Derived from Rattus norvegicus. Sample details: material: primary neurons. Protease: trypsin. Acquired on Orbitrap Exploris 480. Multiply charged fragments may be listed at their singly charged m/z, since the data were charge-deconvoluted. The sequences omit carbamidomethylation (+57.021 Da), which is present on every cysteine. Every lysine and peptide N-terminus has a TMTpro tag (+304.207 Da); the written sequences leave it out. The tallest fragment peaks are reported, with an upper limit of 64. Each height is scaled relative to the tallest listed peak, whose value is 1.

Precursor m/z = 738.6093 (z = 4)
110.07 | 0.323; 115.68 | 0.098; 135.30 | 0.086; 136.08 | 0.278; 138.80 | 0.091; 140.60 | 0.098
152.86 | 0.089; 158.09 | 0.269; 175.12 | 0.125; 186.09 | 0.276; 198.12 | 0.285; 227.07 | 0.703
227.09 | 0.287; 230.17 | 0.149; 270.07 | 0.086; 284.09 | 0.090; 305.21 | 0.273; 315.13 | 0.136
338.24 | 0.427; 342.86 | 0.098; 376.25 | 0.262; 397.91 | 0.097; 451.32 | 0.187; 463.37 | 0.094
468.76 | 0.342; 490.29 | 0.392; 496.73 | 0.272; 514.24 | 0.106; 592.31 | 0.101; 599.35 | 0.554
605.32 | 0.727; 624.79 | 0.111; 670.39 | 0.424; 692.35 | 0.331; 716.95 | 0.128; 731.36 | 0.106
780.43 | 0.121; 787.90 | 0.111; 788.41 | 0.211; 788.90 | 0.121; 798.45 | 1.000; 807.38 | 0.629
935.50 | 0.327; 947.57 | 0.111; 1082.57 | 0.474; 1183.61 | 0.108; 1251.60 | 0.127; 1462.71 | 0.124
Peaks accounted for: y1 +R = 175.12, y5 = 599.35, y6 +A = 670.39, y7 +Q = 798.45, y8 +H = 935.50, y9 +F = 1082.57, y10 +T = 1183.61, y10++ = 592.31, y12++ +DY = 731.36, y13++ +I = 787.90, b1 +A = 376.25, b2 +N = 490.29, b3 +D = 605.32, b4 +S = 692.35, b5 +D = 807.38, y1-NH3 = 158.09, y7-H2O = 780.43, int QG = 186.09, int NAE = 315.13, immonium H = 110.07, immonium Y = 136.08, whole tag = 305.21
Candidate: ANDSDQGANAEIDYTFHQAPEVVR (0.99)
Mods: only the fixed ones
Molecular formula: C120[13C]7H192N34[15N]2O45
Error: +2.1 ppm
Share of listed intensity explained: 61%
Bonds covered: 14 of 23